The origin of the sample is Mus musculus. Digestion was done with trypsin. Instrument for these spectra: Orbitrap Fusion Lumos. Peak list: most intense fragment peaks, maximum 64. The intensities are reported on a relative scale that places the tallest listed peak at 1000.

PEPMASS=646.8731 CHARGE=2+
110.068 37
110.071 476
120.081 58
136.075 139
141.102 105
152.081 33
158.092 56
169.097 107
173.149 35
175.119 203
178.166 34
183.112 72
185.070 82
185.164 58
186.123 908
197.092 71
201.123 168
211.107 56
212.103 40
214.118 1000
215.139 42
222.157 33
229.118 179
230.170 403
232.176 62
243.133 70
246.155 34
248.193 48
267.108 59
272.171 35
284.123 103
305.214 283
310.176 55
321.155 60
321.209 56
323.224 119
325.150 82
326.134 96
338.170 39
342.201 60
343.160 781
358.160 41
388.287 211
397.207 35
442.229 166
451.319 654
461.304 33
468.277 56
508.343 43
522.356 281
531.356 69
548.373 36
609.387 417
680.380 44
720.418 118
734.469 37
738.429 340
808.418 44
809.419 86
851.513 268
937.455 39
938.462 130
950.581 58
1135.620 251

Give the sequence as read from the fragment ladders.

The precursor appears at m/z 646.8731 with charge 2+; its neutral mass is 1291.732 Da.

y ladder (C-terminus first), start = water + proton (19.018):
y1 451.319: +432.301 = K(+304.21)
y2 522.356: +71.037 = A
y3 609.387: +87.031 = S
y4 738.429: +129.042 = E
y5 851.513: +113.084 = L/I
y6 950.581: +99.068 = V
Intact peptide (MH+) less the final y ion: 342.16 = a gap, left open

b series read N-terminus first; origin at a proton (1.007):
b2 214.118: +213.111 = a gap that fits G + R, or N + V (order open)
b3 343.160: +129.042 = E
b4 442.229: +99.069 = V

Reading, N- to C-terminus: [213.111 Da]EVLESAK(+304.21) (unresolved stretches are given as masses). I and L are not distinguished.

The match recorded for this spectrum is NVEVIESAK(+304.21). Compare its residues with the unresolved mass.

213.111 = NV (calculated 213.111)
Peptide mass: 1291.731 Da (calculated).

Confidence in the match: very high, 99%
Identified fragments:
mz,ion
451.319,y1
522.356,y2
609.387,y3
738.429,y4
851.513,y5
950.581,y6
214.118,b2
343.160,b3
442.229,b4
720.418,y4-H2O
197.092,b2-NH3
325.150,b3-H2O
326.134,b3-NH3
186.123,a2
201.123,VE-CO internal
211.107,VE-H2O internal
215.139,IE-CO internal
229.118,VE internal
243.133,IE internal
342.201,EVI internal
305.214,cleaved tag